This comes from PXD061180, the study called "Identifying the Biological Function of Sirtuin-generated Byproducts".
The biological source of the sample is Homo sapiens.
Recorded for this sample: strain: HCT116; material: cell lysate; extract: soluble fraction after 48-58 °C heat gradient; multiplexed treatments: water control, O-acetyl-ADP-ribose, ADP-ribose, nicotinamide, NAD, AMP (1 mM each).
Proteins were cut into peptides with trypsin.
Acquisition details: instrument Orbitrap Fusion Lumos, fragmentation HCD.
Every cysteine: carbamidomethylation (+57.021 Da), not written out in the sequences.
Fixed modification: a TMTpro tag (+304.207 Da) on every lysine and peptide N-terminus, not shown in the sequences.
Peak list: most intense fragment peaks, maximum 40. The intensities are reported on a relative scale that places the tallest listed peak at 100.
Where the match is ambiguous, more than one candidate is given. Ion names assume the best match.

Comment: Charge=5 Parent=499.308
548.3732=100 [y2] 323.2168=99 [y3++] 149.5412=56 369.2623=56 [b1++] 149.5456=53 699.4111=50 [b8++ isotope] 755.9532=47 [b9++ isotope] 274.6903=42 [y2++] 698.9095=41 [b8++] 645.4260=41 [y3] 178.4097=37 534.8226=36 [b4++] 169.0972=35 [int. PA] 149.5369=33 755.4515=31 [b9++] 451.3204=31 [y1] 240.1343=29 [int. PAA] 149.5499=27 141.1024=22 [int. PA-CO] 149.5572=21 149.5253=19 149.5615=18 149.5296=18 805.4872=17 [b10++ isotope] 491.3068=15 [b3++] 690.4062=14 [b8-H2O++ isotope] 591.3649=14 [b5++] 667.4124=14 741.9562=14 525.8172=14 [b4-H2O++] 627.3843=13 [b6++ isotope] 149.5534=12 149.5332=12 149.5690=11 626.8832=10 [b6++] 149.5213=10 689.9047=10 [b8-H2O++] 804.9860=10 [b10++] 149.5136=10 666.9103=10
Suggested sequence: KPM[Oxidation]SLASGLVPAAPPK, very strong, 99%
Elemental formula: C95[13C]21H197N21[15N]6O29S
Monoisotopic mass: 2491.5018 Da
Explained intensity: 68%
Cleavages seen: 11 of 15
Measured neutral mass: 2491.504 Da
Stretches of unproven order: P2-M3, S7-G8, P11-A13